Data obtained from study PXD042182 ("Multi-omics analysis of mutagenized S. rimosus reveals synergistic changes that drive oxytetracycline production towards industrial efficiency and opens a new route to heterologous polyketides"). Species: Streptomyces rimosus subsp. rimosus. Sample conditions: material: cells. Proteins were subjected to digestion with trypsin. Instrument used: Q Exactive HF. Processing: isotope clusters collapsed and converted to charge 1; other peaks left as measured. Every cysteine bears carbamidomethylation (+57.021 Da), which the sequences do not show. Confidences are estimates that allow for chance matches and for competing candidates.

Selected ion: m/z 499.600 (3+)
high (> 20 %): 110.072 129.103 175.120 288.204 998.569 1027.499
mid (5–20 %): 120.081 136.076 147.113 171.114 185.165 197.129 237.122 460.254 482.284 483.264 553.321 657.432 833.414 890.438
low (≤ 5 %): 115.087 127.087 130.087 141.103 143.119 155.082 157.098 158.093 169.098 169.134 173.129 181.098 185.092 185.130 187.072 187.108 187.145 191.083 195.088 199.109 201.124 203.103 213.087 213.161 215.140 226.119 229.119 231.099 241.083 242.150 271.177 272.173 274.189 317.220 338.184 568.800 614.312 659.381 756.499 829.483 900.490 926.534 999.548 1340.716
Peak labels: y1 at 175.120, y4 at 460.254, y7 at 833.414, y8 at 890.438, y9 at 1027.499, y11(2+) at 614.312, b2 at 157.098, y1-NH3 at 158.093, a2 at 129.103, int(TVH) at 338.184, immonium H at 110.072, immonium F at 120.081
Leading candidate: GVITVHGPFEGLDR (90%) or GVITVHGPFEGDLR (5%)
Modifications: none
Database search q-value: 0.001
Source protein: Valine--tRNA ligase (valS, A0ABY3Z8G7)
Location: 316-329
Species: Streptomyces rimosus
Precursor neutral mass: 1495.778 Da
Residues the ladder does not order: G1-V2, T4-V5, P8-E10, G11-D13